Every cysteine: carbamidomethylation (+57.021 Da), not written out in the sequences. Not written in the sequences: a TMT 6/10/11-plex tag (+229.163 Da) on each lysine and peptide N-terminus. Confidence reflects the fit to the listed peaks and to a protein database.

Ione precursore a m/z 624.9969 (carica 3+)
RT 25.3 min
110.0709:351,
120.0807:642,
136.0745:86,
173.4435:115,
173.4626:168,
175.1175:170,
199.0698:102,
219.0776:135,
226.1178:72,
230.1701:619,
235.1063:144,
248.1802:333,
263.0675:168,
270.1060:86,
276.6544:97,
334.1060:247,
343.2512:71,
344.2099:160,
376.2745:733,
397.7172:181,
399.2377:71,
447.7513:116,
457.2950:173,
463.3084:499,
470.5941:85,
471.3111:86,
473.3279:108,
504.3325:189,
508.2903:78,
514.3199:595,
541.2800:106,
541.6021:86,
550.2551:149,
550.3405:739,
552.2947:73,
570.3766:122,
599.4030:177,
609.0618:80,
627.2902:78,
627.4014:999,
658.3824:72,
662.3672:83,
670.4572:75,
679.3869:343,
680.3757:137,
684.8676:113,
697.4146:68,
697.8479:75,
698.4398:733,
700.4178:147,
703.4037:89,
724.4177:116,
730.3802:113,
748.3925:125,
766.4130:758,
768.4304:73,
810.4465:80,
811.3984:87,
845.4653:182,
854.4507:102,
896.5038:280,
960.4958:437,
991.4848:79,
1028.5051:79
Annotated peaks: {"y1 +K": 376.27, "y2 +S": 463.31, "y3 +S": 550.34, "y4 +E": 679.39, "y5 +S": 766.41, "y7 +DF": 1028.51, "b1 +N": 344.21, "b2 +I": 457.30, "b3 +G": 514.32, "b4 +I": 627.40, "b5 +A": 698.44, "b6 +M(ox)": 845.47, "b7 +D": 960.50, "y4-NH3": 662.37, "y5-H2O": 748.39, "b7-CH4SO": 896.50, "a4": 599.40, "internal-AM(ox)": 219.08, "internal-FS": 235.11, "internal-M(ox)D": 263.07, "internal-AM(ox)D": 334.11, "Imm-F": 120.08, "tag ion": 230.17}
Putative IDs:
1. NIGIAM(ox)DFSESSK, 99%
Mods: oxidation on M6 | Chemical formula: C75[13C]8H135N17[15N]2O27S | Theoretical neutral mass: 1871.9705 Da | Error: -0.8 ppm | Intensity explained: 66% | Backbone bonds with an ion: 12 of 12 | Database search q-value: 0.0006 | Neutral mass: 1871.969 Da

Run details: The sample was obtained from Arabidopsis thaliana. Conditions of this sample: material: seedling. The proteins had been digested by trypsin. For these measurements the instrument was Q Exactive and fragmentation was done by HCD.